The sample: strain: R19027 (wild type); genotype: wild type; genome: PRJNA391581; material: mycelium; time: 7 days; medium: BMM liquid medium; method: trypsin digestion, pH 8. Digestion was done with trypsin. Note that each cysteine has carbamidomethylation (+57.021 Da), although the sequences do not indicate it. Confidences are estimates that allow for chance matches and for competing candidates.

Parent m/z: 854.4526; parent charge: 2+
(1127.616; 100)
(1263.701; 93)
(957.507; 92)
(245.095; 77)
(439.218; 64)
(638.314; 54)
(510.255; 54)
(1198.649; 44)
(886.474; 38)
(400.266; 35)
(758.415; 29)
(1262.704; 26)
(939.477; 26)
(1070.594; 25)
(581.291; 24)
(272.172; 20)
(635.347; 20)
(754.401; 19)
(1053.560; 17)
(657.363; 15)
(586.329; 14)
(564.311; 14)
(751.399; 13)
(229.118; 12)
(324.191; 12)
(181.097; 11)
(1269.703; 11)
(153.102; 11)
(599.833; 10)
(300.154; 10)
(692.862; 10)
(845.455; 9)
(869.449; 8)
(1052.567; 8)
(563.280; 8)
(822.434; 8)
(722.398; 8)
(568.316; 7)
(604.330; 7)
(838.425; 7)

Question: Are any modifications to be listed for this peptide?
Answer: Yes. Present: cyclisation to pyroglutamate on the N-terminus.

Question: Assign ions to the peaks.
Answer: 272.172 = y2 +PR, 400.266 = y3 +K, 586.329 = y5 +AD, 657.363 = y6 +A, 758.415 = y7 +T, 886.474 = y8 +Q, 957.507 = y9 +A, 1070.594 = y10 +L, 1127.616 = y11 +G, 564.311 = y11^2, 1198.649 = y12 +A, 599.833 = y12^2, 635.347 = y13^2 +A, 692.862 = y14^2 +D, 324.191 = b3 +(-17.03)-QVL, 439.218 = b4 +D, 510.255 = b5 +A, 581.291 = b6 +A, 638.314 = b7 +G, 751.399 = b8 +L, 822.434 = b9 +A, 568.316 = y5-H2O, 869.449 = y8-NH3, 1053.560 = y10-NH3, 563.280 = b6-H2O, 845.455 = p-H2O^2, 229.118 = LD internal, 300.154 = LDA internal

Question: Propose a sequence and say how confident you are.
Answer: (-17.03)-QVLDAAGLAQTAADKPR
Posterior probability: 99%
Looks chimeric with: AEPM(+15.99)PLITAYSEIQK (2+, m/z 853.94): 604.330 = y5, 838.425 = y7, 939.477 = y8, 1052.567 = y9, 1262.704 = y11